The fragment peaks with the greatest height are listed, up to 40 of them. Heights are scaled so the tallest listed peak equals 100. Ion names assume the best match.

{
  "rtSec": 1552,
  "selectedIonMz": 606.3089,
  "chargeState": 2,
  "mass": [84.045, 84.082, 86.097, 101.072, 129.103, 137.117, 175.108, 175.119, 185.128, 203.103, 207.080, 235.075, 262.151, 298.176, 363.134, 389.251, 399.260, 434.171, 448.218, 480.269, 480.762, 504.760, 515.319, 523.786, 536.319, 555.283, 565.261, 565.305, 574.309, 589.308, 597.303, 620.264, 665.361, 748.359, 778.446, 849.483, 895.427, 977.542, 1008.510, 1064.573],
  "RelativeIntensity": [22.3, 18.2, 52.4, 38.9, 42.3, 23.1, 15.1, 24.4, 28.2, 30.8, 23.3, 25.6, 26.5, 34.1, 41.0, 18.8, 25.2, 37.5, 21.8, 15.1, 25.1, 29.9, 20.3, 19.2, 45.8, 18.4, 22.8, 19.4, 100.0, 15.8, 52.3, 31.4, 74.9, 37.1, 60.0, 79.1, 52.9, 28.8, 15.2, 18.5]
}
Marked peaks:
- y1, 185.128
- y3, 399.260
- y4, 536.319
- y5, 665.361
- y6, 778.446
- y7, 849.483
- y8, 977.542
- y9, 1064.573
- b2, 235.075
- b3, 363.134
- b4, 434.171
- y8-H2O(2+), 480.269
- y8-NH3(2+), 480.762
- y9-H2O(2+), 523.786
- a2, 207.080
- parent-CH4SO(2+), 574.309
- parent-H2O(2+), 597.303
- immonium E-H2O, 84.045
- immonium L/I, 86.097
- immonium Q, 101.072
Leading candidate: M(+15.99)SQAIEHTLR(+10.01)
Reliability: very strong, 99%
Formula: C43[13C]6H84N12[15N]4O17S
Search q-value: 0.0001

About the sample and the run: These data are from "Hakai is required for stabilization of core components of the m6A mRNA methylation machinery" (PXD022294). The sample was obtained from Drosophila melanogaster. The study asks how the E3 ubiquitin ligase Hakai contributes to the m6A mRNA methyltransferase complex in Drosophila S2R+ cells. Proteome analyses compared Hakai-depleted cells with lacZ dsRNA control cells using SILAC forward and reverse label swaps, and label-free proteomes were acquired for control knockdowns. Digestion: trypsin. Precursors were fragmented using HCD; instrument: Q Exactive Plus.